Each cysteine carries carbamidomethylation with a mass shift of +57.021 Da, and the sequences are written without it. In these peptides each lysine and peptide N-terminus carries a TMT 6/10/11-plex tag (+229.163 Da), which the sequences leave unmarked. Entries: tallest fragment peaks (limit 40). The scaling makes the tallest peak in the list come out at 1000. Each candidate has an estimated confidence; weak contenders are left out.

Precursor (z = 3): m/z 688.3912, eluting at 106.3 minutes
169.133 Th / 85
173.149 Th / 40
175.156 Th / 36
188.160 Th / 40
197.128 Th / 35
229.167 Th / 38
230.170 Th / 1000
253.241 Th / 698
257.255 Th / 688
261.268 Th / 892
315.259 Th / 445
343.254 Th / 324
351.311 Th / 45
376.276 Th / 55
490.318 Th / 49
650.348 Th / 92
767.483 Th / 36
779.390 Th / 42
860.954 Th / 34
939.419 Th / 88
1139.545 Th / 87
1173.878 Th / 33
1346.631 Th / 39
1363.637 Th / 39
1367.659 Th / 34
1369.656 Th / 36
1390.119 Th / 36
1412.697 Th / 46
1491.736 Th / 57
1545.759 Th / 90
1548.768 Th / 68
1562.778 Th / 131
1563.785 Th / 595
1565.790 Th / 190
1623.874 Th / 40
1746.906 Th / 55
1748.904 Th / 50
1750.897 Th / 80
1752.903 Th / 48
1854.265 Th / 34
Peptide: IPVIDKCECNK
Assignment confidence: 99%
Mods: only the fixed ones | Chemical formula: C81[13C]12H158N19[15N]3O25S2 | Theoretical neutral mass: 2062.1524 Da | Matched intensity: 34% | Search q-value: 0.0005 | Measured neutral mass: 2062.152 Da | Order not fixed by the main ion series: V3-D5
Annotated peaks: whole tag (230.170) | a1 (315.259) | b1 (343.254) | y1 (376.276) | y2 (490.318) | y3 (650.348) | b5 (767.483) | y4 (779.390) | y10^2+ (860.954) | y5 (939.419) | y9 (1623.874)

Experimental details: Organism(s): Mytilus galloprovincialis. The sample: run type: fraction series; material: gills; mixed conditions: control, solvent control (acetone) and TDCPP 10 µg/L at 7 and 28 days; extract: high pH reversed-phase peptide fraction; fraction: fraction 6. The peptides come from proteins digested with trypsin. The mass spectrometer was LTQ Orbitrap Elite.